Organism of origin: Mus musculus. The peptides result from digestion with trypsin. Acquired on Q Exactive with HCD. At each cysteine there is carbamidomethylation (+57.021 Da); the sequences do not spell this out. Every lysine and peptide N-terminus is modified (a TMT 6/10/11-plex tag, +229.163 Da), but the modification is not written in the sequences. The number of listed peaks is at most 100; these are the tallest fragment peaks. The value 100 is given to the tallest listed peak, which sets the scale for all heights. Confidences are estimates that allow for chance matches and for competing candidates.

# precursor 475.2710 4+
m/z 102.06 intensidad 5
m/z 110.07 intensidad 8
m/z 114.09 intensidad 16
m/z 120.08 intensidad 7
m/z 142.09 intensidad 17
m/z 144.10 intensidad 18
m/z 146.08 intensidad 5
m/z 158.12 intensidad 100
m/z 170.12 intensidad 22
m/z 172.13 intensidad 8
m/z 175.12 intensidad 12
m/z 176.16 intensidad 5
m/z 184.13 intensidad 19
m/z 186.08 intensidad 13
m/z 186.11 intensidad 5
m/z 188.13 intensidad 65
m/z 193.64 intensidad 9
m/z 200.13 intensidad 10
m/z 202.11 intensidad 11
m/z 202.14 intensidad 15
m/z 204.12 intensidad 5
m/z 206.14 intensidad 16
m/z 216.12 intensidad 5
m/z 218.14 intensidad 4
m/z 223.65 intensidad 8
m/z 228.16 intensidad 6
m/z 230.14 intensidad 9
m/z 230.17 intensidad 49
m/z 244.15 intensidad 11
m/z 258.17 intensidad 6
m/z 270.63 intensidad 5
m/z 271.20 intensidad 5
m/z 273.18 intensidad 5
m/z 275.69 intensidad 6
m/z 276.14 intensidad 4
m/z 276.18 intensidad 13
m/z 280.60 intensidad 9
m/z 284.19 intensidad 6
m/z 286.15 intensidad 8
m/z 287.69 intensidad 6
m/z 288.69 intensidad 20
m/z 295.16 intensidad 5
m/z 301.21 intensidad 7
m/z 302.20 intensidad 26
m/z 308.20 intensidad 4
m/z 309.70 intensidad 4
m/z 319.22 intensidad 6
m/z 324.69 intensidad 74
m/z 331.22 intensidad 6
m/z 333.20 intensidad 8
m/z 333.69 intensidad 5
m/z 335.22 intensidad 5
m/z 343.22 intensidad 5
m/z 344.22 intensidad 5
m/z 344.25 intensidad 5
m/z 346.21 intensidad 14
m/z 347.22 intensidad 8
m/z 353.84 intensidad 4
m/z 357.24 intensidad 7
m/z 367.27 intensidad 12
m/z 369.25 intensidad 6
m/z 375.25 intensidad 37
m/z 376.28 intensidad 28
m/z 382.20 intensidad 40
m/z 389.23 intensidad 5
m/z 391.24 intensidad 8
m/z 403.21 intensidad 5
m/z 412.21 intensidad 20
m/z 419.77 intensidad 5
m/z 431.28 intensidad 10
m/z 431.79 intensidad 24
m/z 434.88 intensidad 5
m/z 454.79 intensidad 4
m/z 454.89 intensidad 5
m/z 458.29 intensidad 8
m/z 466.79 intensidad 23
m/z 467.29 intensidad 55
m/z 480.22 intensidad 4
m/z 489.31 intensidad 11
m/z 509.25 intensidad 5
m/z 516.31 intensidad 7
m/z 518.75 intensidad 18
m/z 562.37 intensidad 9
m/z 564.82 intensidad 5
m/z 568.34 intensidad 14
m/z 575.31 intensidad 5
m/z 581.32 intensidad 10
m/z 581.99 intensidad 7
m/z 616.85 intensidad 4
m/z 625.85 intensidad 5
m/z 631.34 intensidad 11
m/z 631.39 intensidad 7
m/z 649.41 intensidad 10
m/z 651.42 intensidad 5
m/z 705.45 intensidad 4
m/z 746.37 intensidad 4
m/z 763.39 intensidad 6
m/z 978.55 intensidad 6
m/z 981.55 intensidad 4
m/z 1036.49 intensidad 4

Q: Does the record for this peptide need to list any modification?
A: Yes, the following: deamidation on N3.

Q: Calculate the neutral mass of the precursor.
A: It comes to 1897.055 Da, via (m/z − 1.00728) × 4.

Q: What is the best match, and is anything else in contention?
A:
1) RFN(deam)DGTDEKK	98%

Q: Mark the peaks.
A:
376.28 → y1+ +K
367.27 → y2++ +K
431.79 → y3++ +E
489.31 → y4++ +D
568.34 → y6++ +GT
625.85 → y7++ +D
193.64 → b1++ +R
324.69 → b3++ +FN(deam)
763.39 → b4+ +D
382.20 → b4++
1036.49 → b7+ +GTD
518.75 → b7++
616.85 → y7-H2O++
516.31 → b2-NH3+
258.17 → b2-H2O++
631.34 → b3-NH3+
746.37 → b4-NH3+
102.06 → E immonium
120.08 → F immonium
230.17 → tag ion

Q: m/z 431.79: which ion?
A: m/z 431.79: y3++, the last 3 residues (EKK), charge 2+.

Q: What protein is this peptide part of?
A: ATP synthase F(1) complex subunit alpha, mitochondrial (Atp5f1a, Q03265), residues 231 to 240.

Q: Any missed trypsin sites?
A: 2; cleavage was missed after R1 and K9.